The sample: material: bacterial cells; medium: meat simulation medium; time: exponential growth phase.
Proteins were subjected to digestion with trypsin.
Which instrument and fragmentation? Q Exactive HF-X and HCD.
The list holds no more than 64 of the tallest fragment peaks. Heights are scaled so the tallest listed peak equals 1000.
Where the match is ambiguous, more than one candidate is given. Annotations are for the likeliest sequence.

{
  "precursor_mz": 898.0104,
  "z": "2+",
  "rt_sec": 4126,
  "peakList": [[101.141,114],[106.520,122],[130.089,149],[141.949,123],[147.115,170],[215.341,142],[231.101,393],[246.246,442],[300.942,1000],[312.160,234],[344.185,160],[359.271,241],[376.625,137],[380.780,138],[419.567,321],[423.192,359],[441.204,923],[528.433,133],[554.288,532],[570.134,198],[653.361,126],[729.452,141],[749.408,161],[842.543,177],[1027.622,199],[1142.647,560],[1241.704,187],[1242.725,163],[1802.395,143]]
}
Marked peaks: y1+ +K 147.115, y3+ +LV 359.271, y6+ +QEL 729.452, y7+ +I 842.543, y9+ +GQ 1027.622, y10+ +D 1142.647, y11+ +V 1241.704, b3+ +(-17.03)-QVT 312.160, b4+ +E 441.204, b5+ +L 554.288, b6+ +V 653.361, y1-NH3+ 130.089, b4-H2O+ 423.192, int TE 231.101, int TEL 344.185
Candidate peptides:
  (-17.03)-QVTELVDGQIQELLVK (confidence 0.99)
PTMs: cyclisation to pyroglutamate on the N-terminus
Monoisotopic mass: 1793.9775 Da
Precursor mass error: +16.0 ppm
Protein match: Uncharacterized protein (RAK27_07450, A0AAW9JSA0)
Species: Carnobacterium maltaromaticum
Observed mass: 1794.006 Da
Order not fixed by the main ion series: Q1-T3, G8-Q9, Q11-L13, L14-V15